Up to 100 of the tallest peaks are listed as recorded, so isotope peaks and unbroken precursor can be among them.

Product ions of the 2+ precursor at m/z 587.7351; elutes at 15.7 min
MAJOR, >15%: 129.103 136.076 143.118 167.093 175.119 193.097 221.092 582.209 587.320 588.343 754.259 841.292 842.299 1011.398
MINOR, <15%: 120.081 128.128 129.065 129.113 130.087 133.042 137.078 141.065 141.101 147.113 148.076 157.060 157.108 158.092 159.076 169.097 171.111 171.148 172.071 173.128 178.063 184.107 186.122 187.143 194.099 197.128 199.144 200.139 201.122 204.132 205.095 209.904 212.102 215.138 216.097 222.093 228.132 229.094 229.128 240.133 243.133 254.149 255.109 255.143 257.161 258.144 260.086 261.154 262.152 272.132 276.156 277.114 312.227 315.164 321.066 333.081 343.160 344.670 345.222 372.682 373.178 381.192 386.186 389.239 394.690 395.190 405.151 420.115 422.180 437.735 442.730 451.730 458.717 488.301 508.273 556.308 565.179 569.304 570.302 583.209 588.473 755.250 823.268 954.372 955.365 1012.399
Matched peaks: 129.113 immonium R, 133.042 immonium C(cam), 136.076 immonium Y, 137.078 immonium Y isotope, 143.118 int GL-CO, 157.108 y1-H2O, 158.092 y1-NH3, 171.111 int GL, 173.128 int LS-CO, 175.119 y1, 193.097 a2, 194.099 a2 isotope, 201.122 int LS, 221.092 b2, 222.093 b2 isotope, 240.133 int GLS-H2O, 258.144 int GLS, 260.086 int SD(+57.02), 262.152 y2, 321.066 int C(+57.02)C(+57.02), 405.151 y3-NH3, 420.115 int SD(+57.02)C(+57.02), 422.180 y3, 565.179 y4-NH3, 582.209 y4, 583.209 y4 isotope, 754.259 y5, 841.292 y6, 842.299 y6 isotope, 954.372 y7, 1011.398 y8, 1012.399 y8 isotope
Potential peptides:
1. YGLSD(+57.02)C(+57.02)C(+57.02)SR (highly likely)
Chemical formula: C45H71N15O18S2
Theoretical neutral mass: 1173.4543 Da
Precursor mass error: +1.2 ppm
Matched intensity: 50%
Cleavages seen: 8 of 8
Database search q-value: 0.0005
Neutral mass: 1173.456 Da
Order not shown by the fragments: none

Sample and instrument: The peptides come from proteins digested with trypsin. MS/MS on Q Exactive HF, fragmentation by HCD.